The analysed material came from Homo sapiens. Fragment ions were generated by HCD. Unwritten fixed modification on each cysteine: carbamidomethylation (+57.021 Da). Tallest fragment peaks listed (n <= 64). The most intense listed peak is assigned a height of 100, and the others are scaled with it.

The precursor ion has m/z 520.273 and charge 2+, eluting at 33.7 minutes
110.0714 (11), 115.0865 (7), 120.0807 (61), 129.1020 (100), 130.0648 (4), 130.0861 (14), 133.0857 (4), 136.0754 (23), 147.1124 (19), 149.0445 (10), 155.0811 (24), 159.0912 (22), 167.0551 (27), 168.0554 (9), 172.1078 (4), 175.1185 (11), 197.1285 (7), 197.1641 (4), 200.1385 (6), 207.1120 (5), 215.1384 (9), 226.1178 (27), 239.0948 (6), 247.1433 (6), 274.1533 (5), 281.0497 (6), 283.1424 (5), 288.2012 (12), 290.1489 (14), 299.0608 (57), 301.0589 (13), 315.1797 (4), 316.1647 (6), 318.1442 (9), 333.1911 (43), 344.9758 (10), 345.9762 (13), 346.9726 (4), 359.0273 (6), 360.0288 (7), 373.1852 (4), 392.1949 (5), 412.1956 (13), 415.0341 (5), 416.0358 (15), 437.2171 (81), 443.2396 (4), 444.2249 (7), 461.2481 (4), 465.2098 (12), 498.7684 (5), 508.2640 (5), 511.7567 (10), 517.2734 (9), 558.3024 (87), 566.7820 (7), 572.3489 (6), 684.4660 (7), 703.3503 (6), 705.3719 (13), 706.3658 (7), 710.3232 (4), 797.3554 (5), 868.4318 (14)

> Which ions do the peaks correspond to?
147.1124 (y1+ +K), 333.1911 (y2+ +W), 461.2481 (y3+ +Q), 558.3024 (y4+ +P), 705.3719 (y5+ +F), 868.4318 (y6+ +Y), 172.1078 (b1+ +(carb)-K), 290.1489 (b4++ +YFP), 129.1020 (y1-H2O+), 130.0861 (y1-NH3+), 315.1797 (y2-H2O+), 316.1647 (y2-NH3+), 443.2396 (y3-H2O+), 444.2249 (y3-NH3+), 318.1442 (b2-NH3+), 465.2098 (b3-NH3+), 511.7567 (precursor-NH3++), 373.1852 (internal FPQ), 412.1956 (internal PQW), 120.0807 (immonium F), 136.0754 (immonium Y), 159.0912 (immonium W)

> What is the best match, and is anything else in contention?
(carb)-KYFPQWK, very strong, 99%